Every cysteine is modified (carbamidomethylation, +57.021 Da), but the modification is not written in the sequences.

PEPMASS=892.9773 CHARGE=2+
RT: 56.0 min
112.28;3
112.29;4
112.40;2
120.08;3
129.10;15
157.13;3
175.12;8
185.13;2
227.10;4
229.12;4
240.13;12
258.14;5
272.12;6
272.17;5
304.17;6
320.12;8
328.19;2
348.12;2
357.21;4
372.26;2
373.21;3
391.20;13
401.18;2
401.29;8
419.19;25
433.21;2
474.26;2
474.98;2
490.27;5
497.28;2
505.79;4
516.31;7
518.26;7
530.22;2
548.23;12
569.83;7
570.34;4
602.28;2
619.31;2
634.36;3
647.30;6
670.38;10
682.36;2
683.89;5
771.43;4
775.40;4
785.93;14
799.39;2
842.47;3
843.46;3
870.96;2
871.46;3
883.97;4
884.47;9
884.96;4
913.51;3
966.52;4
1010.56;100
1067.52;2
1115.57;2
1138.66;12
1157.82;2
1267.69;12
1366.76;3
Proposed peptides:
1. VDGFVEKPAATPVTTPR	0.99
Mods: none
Molecular formula: C80H129N21O25
Theoretical neutral mass: 1783.9468 Da
Species: Marchantia polymorpha
Residues the ladder does not order: P12-V13
Identified fragments:
112.28;3 none
112.29;4 none
112.40;2 none
120.08;3 immonium F
129.10;15 none
157.13;3 none
175.12;8 y1
185.13;2 none
227.10;4 none
229.12;4 int. VE
240.13;12 int. PAA
258.14;5 int. EK
272.12;6 b3
272.17;5 y2
304.17;6 int. GFV
320.12;8 int. DGF
328.19;2 none
348.12;2 none
357.21;4 int. VEK
372.26;2 none
373.21;3 y3
391.20;13 a4
401.18;2 b4-18
401.29;8 none
419.19;25 b4
433.21;2 int. GFVE
474.26;2 y4
474.98;2 none
490.27;5 a5
497.28;2 y10-17^2+
505.79;4 y10^2+
516.31;7 none
518.26;7 b5
530.22;2 none
548.23;12 none
569.83;7 y11^2+
570.34;4 none
602.28;2 none
619.31;2 none
634.36;3 y12^2+
647.30;6 b6
670.38;10 y6
682.36;2 none
683.89;5 y13^2+
771.43;4 y7
775.40;4 b7
785.93;14 y15^2+
799.39;2 none
842.47;3 y8
843.46;3 y16^2+
870.96;2 none
871.46;3 none
883.97;4 parent-18^2+
884.47;9 parent-17^2+
884.96;4 none
913.51;3 y9
966.52;4 none
1010.56;100 y10
1067.52;2 none
1115.57;2 b11
1138.66;12 y11
1157.82;2 none
1267.69;12 y12
1366.76;3 y13

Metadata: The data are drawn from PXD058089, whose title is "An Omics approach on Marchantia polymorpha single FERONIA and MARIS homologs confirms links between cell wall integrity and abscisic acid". In terms of species, the sample is from Marchantia polymorpha. Recorded for this sample: run type: fraction series; material: thallus with rhizoids; pooled conditions: Tak-1, Tak-2, Mpfer-1, Mpmri-1; extract: strong cation exchange fractionation; fraction: SCX fraction 6. The peptides come from proteins digested with trypsin. Instrument: Q Exactive Plus; fragmentation: HCD.